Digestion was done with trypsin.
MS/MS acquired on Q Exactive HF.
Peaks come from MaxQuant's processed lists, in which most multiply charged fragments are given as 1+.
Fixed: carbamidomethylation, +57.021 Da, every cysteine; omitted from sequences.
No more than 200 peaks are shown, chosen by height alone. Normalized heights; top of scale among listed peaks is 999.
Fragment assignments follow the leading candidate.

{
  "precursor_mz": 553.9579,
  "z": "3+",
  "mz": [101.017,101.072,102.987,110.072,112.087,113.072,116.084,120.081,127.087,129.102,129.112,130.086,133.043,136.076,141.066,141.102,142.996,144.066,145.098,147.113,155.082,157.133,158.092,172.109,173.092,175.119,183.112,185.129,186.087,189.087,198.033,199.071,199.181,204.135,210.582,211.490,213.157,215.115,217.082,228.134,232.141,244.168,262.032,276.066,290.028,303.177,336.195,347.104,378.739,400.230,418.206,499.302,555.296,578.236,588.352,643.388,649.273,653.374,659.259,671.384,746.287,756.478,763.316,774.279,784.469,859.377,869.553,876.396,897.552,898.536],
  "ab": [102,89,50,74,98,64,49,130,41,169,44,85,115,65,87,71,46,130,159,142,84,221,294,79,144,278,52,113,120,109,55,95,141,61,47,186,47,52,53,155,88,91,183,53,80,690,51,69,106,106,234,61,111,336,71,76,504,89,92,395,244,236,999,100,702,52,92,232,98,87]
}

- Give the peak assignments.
    763.316 y7
  784.469 b7
  303.177 y3
  649.273 y6
  671.384 b6
  578.236 y5
  158.092 y1-17
  175.119 y1
  746.287 y7-17
  756.478 a7
  418.206 y4
  876.396 y8
  157.133 int AL-28
  145.098 int TA-28
  228.134 int IN
  173.092 int TA
  186.087 int NA
  133.043 imm(C(cam))
  185.129 int AL
  400.230 b3
  897.552 b8
  112.087 imm(R-17)
  869.553 a8
  653.374 b6-18
  232.141 y2
  155.082 int TA-18
  643.388 a6
  347.104 int ACD
  499.302 b4
  276.066 int CD
  215.115 y2-17
  859.377 y8-17
  336.195 b6^2
  129.112 a1

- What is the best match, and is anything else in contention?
  RKDVTALINACDAGR
Confidence in the match: 99%

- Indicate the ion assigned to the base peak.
  For m/z 763.316, the assignment is y7: the last 7 residues (NACDAGR), charge 1+.

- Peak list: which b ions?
  b3, b4, b6, b7 and b8.

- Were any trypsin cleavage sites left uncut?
  2 left uncut: after R1 and K2.

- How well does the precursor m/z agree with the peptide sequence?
  Error in ppm: -0.2 (calculated m/z 553.9580).